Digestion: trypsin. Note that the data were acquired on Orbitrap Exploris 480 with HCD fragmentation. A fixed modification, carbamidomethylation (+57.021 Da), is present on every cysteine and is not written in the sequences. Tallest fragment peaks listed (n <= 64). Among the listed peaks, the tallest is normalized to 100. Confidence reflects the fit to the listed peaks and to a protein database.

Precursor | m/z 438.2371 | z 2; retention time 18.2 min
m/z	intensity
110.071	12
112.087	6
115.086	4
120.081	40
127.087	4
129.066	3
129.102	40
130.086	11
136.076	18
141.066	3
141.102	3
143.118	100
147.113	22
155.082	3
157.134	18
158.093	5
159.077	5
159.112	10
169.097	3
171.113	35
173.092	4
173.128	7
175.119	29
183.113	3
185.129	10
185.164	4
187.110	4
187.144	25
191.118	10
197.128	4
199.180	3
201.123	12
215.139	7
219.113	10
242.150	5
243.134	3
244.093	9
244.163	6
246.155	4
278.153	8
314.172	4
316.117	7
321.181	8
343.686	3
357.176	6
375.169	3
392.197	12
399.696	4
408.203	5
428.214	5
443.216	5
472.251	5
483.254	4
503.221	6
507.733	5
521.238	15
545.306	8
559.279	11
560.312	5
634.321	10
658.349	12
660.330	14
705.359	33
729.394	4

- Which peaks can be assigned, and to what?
  147.113  y1 +K
278.153  y2 +M
392.197  y3 +N
521.238  y4 +E
634.321  y5 +I
705.359  y6 +A
171.113  b2 +AV
242.150  b3 +A
129.102  y1-H2O
130.086  y1-NH3
375.169  y3-NH3
143.118  a2
314.172  internal AIE
357.176  internal IEN
428.214  internal AIEN

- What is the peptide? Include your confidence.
  AVAIENMK
Est. probability: 0.99